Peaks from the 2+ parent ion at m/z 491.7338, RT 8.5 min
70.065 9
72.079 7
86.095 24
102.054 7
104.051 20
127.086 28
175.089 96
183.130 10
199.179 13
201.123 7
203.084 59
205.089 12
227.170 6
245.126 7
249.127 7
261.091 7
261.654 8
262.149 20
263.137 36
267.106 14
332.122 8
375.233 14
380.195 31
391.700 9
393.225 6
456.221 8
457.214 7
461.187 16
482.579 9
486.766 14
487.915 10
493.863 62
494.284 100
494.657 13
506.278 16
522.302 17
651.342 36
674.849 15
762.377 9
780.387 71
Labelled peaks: 86.095 (Imm-L/I); 102.054 (Imm-E); 104.051 (Imm-M); 175.089 (a2); 201.123 (int. LS); 203.084 (b2); 245.126 (y2-NH3); 261.091 (int. ME); 261.654 (y4^2); 262.149 (y2); 332.122 (b3); 375.233 (y3); 456.221 (y7^2); 522.302 (y4); 651.342 (y5); 762.377 (y6-H2O); 780.387 (y6)
Call: AMEEFLSR (confidence 0.99)
Calculated mass: 981.4590 Da

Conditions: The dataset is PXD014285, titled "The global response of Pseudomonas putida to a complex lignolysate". Taxon: Pseudomonas putida KT2440. Sample details: strain: KT2440; material: cell pellet; time: 10 hours. The digest was prepared with trypsin. Source instrument: 6550 iFunnel Q-TOF LC/MS.